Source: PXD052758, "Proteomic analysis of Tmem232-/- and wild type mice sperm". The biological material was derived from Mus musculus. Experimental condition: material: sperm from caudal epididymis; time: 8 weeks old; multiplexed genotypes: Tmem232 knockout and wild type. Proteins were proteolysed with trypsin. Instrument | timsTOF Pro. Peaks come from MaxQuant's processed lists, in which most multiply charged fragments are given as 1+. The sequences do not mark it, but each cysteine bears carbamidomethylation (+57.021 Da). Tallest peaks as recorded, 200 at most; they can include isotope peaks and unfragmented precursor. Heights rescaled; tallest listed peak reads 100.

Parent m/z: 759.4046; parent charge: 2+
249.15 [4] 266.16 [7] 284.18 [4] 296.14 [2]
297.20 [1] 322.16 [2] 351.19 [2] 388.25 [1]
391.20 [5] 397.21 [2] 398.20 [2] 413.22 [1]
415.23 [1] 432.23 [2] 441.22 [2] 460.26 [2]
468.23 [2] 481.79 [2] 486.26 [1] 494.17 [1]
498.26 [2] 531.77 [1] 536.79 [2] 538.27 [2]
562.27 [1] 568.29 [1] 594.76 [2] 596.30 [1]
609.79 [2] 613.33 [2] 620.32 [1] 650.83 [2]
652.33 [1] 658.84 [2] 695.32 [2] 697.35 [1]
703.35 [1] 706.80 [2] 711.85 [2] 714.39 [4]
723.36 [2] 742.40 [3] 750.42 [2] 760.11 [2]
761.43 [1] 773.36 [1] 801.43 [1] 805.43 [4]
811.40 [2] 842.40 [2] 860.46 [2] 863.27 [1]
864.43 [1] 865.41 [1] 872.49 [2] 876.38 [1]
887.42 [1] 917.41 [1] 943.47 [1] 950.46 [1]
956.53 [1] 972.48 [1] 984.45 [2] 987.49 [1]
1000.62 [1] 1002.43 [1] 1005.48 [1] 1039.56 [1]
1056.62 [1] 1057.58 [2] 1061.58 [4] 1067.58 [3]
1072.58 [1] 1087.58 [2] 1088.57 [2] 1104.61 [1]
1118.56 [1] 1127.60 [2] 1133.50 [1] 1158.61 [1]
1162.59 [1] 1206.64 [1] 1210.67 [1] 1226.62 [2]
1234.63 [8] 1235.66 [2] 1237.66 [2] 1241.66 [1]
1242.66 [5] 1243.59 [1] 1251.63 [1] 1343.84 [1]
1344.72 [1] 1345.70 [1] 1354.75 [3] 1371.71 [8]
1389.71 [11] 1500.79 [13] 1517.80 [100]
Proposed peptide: YLNAWRPSVFHK
Estimated probability: 90%
Could also be: none
Formula: C73H104N20O16
Error: +0.5 ppm
Share of listed intensity explained: 47%
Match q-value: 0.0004
Protein: Tektin-5 (Tekt5, G5E8A8)
Organism: Mus musculus
Peak annotations: precursor (1517.80); b10 (1234.63); b11 (1371.71); b3 (391.20); a2 (249.15); y2 (284.18); y6 (714.39); y11 (1354.75); b9 (1087.58); precursor-18^2 (750.42); y9 (1127.60); y10 (1241.66); y8-17 (1039.56)